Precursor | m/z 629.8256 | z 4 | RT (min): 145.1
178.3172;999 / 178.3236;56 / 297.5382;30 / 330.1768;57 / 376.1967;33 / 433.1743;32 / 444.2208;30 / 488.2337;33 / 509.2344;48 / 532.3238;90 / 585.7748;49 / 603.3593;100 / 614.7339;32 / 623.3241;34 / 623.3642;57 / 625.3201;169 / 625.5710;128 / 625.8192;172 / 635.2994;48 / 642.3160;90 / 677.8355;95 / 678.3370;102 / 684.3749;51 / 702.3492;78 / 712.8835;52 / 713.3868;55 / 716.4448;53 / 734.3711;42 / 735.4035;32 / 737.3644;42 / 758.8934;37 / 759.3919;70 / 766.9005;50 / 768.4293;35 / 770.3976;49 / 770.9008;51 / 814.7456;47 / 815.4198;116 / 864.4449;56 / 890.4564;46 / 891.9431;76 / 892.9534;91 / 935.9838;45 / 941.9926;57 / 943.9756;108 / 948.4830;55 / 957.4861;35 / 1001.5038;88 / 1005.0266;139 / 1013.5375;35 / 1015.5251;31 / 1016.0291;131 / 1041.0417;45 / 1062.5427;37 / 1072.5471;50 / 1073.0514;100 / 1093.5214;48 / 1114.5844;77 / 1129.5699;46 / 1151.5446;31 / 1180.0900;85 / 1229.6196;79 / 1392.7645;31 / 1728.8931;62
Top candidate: QFTDLLEHLRPGDLMVFNNTR - 99%
Mods: none
Elemental formula: C111H174N32O33S
Monoisotopic mass: 2515.2642 Da
Error: +3.6 ppm
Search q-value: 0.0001
Precursor neutral mass: 2515.273 Da
Stretches of unproven order: Q1-T3, R10-P11, L14-M15
Fragment assignments:
178.3172;999 <?> / 178.3236;56 <?> / 297.5382;30 <?> / 330.1768;57 <?> / 376.1967;33 <?> / 433.1743;32 <?> / 444.2208;30 <?> / 488.2337;33 <z4> / 509.2344;48 <c4> / 532.3238;90 <?> / 585.7748;49 <?> / 603.3593;100 <?> / 614.7339;32 <?> / 623.3241;34 <?> / 623.3642;57 <?> / 625.3201;169 <prec-H2O 4+> / 625.5710;128 <prec-NH3 4+> / 625.8192;172 <prec-NH3 4+ isotope> / 635.2994;48 <z5> / 642.3160;90 <?> / 677.8355;95 <?> / 678.3370;102 <?> / 684.3749;51 <c11 2+> / 702.3492;78 <z12 2+> / 712.8835;52 <c12 2+> / 713.3868;55 <c12 2+ isotope> / 716.4448;53 <?> / 734.3711;42 <z6> / 735.4035;32 <c6> / 737.3644;42 <?> / 758.8934;37 <z13 2+> / 759.3919;70 <?> / 766.9005;50 <y13 2+> / 768.4293;35 <?> / 770.3976;49 <c13 2+> / 770.9008;51 <c13 2+ isotope> / 814.7456;47 <?> / 815.4198;116 <?> / 864.4449;56 <c7> / 890.4564;46 <?> / 891.9431;76 <z15 2+> / 892.9534;91 <?> / 935.9838;45 <?> / 941.9926;57 <c16 2+> / 943.9756;108 <?> / 948.4830;55 <z16 2+> / 957.4861;35 <?> / 1001.5038;88 <c8> / 1005.0266;139 <z17 2+> / 1013.5375;35 <?> / 1015.5251;31 <c17 2+> / 1016.0291;131 <?> / 1041.0417;45 <?> / 1062.5427;37 <z18 2+> / 1072.5471;50 <c18 2+> / 1073.0514;100 <c18 2+ isotope> / 1093.5214;48 <z9> / 1114.5844;77 <c9> / 1129.5699;46 <c19 2+> / 1151.5446;31 <z10+H> / 1180.0900;85 <c20 2+> / 1229.6196;79 <?> / 1392.7645;31 <?> / 1728.8931;62 <?>

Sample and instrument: The sample: organism: Homo sapiens; method: Orbitrap Fusion Lumos, trypsin digest, EThcD. The proteins underwent trypsin digestion. Fragmented by EThcD.